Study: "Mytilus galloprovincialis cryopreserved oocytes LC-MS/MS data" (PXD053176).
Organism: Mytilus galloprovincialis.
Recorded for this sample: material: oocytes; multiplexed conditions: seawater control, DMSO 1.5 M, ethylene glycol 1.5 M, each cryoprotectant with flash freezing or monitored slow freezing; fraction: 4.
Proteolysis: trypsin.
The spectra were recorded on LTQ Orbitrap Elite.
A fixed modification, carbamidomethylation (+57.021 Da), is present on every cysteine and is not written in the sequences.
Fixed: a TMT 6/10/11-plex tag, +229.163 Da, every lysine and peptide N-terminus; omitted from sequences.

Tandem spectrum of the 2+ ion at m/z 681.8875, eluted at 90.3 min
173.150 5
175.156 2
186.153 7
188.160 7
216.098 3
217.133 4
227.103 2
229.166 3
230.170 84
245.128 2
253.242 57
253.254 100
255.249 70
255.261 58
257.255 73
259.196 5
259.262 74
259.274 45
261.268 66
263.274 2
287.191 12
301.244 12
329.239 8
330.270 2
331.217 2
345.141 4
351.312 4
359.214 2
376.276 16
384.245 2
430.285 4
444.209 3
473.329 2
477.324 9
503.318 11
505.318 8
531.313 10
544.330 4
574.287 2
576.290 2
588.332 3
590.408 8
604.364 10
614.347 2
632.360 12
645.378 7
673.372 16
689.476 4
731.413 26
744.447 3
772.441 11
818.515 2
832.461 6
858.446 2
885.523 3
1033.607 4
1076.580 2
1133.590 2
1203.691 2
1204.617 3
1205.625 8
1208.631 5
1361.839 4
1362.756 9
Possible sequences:
- GPFTPEEK	90%
Monoisotopic mass: 1361.7597 Da; Error: +0.6 ppm; Intensity explained: 24%; Residues the ladder does not order: P5-E6
Identified fragments: intact tag 230.170 | a_1+ 259.196 | b_1+ 287.191 | y_1+ 376.276 | b_2+ 384.245 | a_3+ 503.318 | y_2+ 505.318 | b_3+ 531.313 | a_4+ 604.364 | b_4-H2O+ 614.347 | b_4+ 632.360 | parent-NH3++ 673.372 | y_4+ 731.413 | y_5+ 832.461 | y_7+ 1076.580
Likely co-fragmented peptide: VTNEVITK (2+), giving b_2+ 430.285 | y_2+ 477.324 | b_3+ 544.330 | y_3+ 590.408 | y_4+ 689.476 | b_5+ 772.441 | y_5+ 818.515 | b_6+ 885.523 | y_7+ 1033.607